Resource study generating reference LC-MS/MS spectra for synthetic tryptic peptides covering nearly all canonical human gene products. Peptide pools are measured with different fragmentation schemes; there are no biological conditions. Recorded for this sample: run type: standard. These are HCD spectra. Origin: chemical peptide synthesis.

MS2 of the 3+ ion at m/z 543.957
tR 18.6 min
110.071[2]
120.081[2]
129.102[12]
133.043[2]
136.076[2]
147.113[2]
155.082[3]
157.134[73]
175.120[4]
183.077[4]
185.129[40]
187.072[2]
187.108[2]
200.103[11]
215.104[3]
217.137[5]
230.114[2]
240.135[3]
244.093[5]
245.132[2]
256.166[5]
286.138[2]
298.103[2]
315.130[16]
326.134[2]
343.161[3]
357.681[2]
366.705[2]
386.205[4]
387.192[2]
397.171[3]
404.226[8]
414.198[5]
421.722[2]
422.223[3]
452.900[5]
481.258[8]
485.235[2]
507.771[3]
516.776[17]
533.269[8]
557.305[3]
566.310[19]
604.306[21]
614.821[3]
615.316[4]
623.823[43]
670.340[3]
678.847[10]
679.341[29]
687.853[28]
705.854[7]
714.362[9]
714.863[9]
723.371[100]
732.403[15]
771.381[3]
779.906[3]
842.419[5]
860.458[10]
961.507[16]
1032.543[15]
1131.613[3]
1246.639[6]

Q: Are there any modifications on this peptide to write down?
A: Negative.

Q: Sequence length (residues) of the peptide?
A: 15 residues.

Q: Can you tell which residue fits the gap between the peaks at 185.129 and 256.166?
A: The observed gap, 71.037, agrees with the residue mass of alanine (A), 71.037.

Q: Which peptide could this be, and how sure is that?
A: ALAQDVATQKAETQR
P(correct): 99%

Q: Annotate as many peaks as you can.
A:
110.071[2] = unknown
120.081[2] = unknown
129.102[12] = unknown
133.043[2] = unknown
136.076[2] = unknown
147.113[2] = unknown
155.082[3] = unknown
157.134[73] = a(2)
175.120[4] = y(1)
183.077[4] = unknown
185.129[40] = b(2)
187.072[2] = unknown
187.108[2] = int(DV-CO)
200.103[11] = int(AQ)
215.104[3] = int(DV)
217.137[5] = unknown
230.114[2] = int(TQ)
240.135[3] = unknown
244.093[5] = int(QD)
245.132[2] = unknown
256.166[5] = b(3)
286.138[2] = int(DVA)
298.103[2] = unknown
315.130[16] = int(AQD)
326.134[2] = unknown
343.161[3] = int(QDV)
357.681[2] = unknown
366.705[2] = y(6)^2
386.205[4] = unknown
387.192[2] = unknown
397.171[3] = unknown
404.226[8] = y(3)
414.198[5] = int(AQDV)
421.722[2] = unknown
422.223[3] = y(7)-NH3^2
452.900[5] = unknown
481.258[8] = y(8)^2
485.235[2] = unknown
507.771[3] = y(9)-H2O^2
516.776[17] = y(9)^2
533.269[8] = y(4)
557.305[3] = y(10)-H2O^2
566.310[19] = y(10)^2
604.306[21] = y(5)
614.821[3] = y(11)-H2O^2
615.316[4] = y(11)-NH3^2
623.823[43] = y(11)^2
670.340[3] = unknown
678.847[10] = y(12)-H2O^2
679.341[29] = y(12)-NH3^2
687.853[28] = y(12)^2
705.854[7] = unknown
714.362[9] = y(13)-H2O^2
714.863[9] = y(13)-NH3^2
723.371[100] = y(13)^2
732.403[15] = y(6)
771.381[3] = unknown
779.906[3] = y(14)^2
842.419[5] = unknown
860.458[10] = y(7)
961.507[16] = y(8)
1032.543[15] = y(9)
1131.613[3] = y(10)
1246.639[6] = y(11)

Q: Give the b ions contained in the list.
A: b2 and b3.

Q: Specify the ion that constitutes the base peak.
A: The peak at m/z 723.371 is the ion y(13)^2, which here means the last 13 residues (AQDVATQKAETQR), charge 2+.

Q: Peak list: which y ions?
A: y1, y3, y4, y5, y6, y7, y8, y9, y10, y11, y12, y13 and y14.

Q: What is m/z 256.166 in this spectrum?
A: The ion b(3) gives the peak at m/z 256.166; it corresponds to the first 3 residues (ALA), charge 1+.